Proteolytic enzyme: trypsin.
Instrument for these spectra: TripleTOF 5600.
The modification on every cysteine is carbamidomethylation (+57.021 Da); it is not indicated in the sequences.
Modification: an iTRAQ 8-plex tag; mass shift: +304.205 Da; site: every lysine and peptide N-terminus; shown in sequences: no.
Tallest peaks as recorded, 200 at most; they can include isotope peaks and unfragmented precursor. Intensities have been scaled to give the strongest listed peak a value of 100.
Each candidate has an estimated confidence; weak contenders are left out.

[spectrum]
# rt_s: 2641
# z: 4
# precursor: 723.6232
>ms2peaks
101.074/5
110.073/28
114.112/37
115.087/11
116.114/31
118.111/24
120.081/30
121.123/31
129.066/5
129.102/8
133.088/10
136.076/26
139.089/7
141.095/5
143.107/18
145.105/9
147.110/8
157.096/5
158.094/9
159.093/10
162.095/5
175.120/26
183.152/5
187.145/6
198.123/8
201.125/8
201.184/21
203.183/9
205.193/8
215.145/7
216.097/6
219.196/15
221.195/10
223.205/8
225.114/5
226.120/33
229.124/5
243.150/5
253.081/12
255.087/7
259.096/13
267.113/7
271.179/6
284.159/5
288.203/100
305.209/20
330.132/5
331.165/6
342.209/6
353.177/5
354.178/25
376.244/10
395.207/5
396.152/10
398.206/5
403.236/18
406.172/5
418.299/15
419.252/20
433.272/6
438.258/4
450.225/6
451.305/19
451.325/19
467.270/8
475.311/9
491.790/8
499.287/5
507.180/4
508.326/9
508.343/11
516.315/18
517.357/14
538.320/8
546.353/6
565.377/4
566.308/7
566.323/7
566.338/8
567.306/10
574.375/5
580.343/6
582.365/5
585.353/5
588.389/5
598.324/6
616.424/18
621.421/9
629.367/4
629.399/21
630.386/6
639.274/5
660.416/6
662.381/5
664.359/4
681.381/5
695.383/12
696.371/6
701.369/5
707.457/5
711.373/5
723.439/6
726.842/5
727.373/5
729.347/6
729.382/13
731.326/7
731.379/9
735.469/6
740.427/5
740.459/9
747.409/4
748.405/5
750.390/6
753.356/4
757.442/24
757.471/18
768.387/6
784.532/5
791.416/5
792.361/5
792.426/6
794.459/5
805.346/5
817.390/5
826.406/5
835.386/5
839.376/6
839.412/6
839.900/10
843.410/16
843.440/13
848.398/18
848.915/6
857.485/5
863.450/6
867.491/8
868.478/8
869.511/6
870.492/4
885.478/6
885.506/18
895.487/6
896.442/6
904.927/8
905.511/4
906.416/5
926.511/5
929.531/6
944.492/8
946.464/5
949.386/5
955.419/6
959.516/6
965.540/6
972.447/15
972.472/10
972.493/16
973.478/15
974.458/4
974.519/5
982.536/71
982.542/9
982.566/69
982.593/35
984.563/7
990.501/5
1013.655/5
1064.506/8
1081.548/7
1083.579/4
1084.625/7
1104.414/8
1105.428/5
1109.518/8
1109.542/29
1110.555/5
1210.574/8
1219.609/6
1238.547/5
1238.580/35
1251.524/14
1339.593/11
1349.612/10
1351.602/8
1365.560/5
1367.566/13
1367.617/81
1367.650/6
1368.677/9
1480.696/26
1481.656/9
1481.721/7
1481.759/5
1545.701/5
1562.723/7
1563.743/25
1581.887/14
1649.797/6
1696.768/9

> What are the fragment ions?
immonium H 110.073
reporter ion 114.112
reporter ion 116.114
reporter ion 118.111
reporter ion 121.123
immonium Y 136.076
y1-NH3 158.094
y1 175.120
internal-PQ-CO 198.123
internal-TN 216.097
internal-PQ 226.120
y2-NH3 271.179
y2 288.203
internal-PQQ 354.178
internal-EHE 396.152
y3 403.236
b1 419.252
y8++ 491.790
y4-NH3 499.287
y4 516.315
a2 538.320
b2 566.323
internal-PQQLI 580.343
y5 629.399
b3-H2O 711.373
b3 729.382
y6-NH3 740.427
y6 757.471
b4-NH3 826.406
b11-NH3++ 839.900
b4 843.440
b11++ 848.398
y7-H2O 867.491
y7-NH3 868.478
y7 885.506
b12-NH3++ 896.442
b12++ 904.927
b13-H2O++ 946.464
y8-NH3 965.540
b5 972.472
y8 982.566
b6 1109.542
a7 1210.574
b7 1238.580
b8-H2O 1349.612
b8 1367.617
b9 1480.696
b10-H2O 1563.743

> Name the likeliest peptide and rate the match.
NFYNEHEEITNLTPQQLIDLR
Confidence in the match: very high, 99%

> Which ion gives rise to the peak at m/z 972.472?
The m/z 972.472 peak is b5, meaning the first 5 residues (NFYNE), charge 1+.

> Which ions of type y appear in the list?
y1, y2, y3, y4, y5, y6, y7 and y8.

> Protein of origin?
RNA helicase (DDX42, A0ABI7X8T2), residues 216 to 236.

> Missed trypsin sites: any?
There are none.